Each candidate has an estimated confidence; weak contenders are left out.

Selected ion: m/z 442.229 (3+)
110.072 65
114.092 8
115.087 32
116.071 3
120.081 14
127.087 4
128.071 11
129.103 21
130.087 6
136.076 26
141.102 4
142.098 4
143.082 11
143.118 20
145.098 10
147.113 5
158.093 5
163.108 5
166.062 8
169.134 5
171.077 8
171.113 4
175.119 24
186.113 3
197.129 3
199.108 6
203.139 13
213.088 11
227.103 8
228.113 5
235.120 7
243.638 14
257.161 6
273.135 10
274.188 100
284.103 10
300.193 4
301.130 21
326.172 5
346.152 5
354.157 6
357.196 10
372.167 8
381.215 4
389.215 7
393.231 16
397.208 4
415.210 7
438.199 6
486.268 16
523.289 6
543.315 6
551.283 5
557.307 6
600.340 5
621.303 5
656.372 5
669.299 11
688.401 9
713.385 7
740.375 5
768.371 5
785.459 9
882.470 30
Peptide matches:
#1 AAYHPEVAPDVR 0.99
Mods: none | Share of listed intensity explained: 64% | Backbone bonds with an ion: 8 of 11 | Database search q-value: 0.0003 | Protein match: Talin 1 (TLN1, A0A9L0T6A2) | Location: 2222-2233 | Taxon: Equus caballus | Specificity: one end was not made by the enzyme
Peaks accounted for: 110.072 (Imm-H); 115.087 (a2); 136.076 (Imm-Y); 143.082 (b2); 143.118 (int. VA-CO); 158.093 (y1-NH3); 171.113 (int. VA); 175.119 (y1); 199.108 (int. PE-CO); 213.088 (int. PD); 227.103 (int. PE); 235.120 (int. HP); 243.638 (y4 2+); 257.161 (y2-NH3); 273.135 (int. YH-CO); 274.188 (y2); 301.130 (int. YH); 326.172 (int. PEV); 372.167 (int. AYH); 389.215 (y3); 397.208 (int. PEVA); 486.268 (y4); 557.307 (y5); 656.372 (y6); 669.299 (b6); 740.375 (a7); 768.371 (b7); 882.470 (y8)

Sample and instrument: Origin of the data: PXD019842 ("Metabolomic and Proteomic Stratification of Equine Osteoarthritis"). Sampled organism(s): Equus caballus. Sample conditions: material: synovial fluid; extract: ProteoMiner depleted. Digested with trypsin. Recorded on Q Exactive.